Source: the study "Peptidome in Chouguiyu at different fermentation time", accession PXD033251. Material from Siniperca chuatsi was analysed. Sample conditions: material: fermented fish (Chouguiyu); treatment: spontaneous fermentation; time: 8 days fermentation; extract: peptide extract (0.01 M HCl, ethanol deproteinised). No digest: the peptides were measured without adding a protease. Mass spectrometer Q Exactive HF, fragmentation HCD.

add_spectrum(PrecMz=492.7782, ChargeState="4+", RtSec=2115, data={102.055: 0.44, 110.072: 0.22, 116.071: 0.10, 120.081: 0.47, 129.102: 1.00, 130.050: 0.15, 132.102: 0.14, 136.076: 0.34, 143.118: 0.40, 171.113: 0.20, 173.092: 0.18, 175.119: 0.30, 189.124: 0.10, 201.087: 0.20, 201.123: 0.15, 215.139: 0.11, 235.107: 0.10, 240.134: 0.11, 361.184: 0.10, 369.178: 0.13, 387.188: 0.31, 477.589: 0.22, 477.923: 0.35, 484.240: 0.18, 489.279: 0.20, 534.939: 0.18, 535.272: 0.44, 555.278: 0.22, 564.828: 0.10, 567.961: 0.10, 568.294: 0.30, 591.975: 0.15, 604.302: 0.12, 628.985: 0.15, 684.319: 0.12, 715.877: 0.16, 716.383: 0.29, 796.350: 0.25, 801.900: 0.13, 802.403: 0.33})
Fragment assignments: y9 2+ 564.828, b2 +VA 171.113, y1-H2O 129.102, a2 143.118, E immonium 102.055
Match: VAELGEQIDNLQRVKQK
Posterior probability: 60%
Close rivals: anything else, 40%
Neutral mass: 1967.084 Da
Probable co-eluting peptide: KEEPAEAVGDWRKNIEDKADR, charge 5, m/z 492.05; its peaks: y1 175.119, y3 361.184, b3 387.188, b4 484.240, y4 489.279, b5 555.278, y5 604.302, b6 684.319